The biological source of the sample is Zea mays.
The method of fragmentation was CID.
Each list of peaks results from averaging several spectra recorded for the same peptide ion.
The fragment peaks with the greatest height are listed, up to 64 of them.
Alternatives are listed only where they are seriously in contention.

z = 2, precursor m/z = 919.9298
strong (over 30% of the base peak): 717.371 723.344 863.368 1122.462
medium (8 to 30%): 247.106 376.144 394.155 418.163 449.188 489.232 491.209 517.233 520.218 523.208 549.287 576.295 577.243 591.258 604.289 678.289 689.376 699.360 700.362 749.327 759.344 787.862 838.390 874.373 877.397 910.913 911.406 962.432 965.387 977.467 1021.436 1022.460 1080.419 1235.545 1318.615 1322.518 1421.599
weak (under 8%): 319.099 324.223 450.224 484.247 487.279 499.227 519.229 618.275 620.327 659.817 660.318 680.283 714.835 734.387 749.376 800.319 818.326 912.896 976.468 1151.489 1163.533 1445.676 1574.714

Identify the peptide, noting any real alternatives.
* YTEPIIC[+57.0215]VNATC[+57.0215]QNR: high

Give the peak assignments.
y12++ at 723.344; y9 at 1122.462; b6 at 717.371; y7 at 863.368; p-NH3++ at 911.406; b5 at 604.289; y6 at 749.327; y13++ at 787.862; y10 at 1235.545; y5 at 678.289; b3-H2O at 376.144; y8 at 962.432; a5 at 576.295; b7 at 877.397; b4 at 491.209; p-H2O++ at 910.913; b3 at 394.155; y4 at 577.243; a6 at 689.376; b2-H2O at 247.106; b6-H2O at 699.360; y14++ at 838.390; b8 13C at 977.467; y12 at 1445.676; b8 at 976.468; y12-NH3++ at 714.835; y10++ at 618.275; int. PII at 324.223; int. PIIC[+57.0215] at 484.247; y13 at 1574.714

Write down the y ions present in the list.
y4, y5, y6, y7, y8, y9, y10, y12, y13 and y14.

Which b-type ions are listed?
b3, b4, b5, b6, b7 and b8.

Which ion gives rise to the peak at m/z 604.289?
That's b5 at m/z 604.289, in other words the first 5 residues (YTEPI), charge 1+.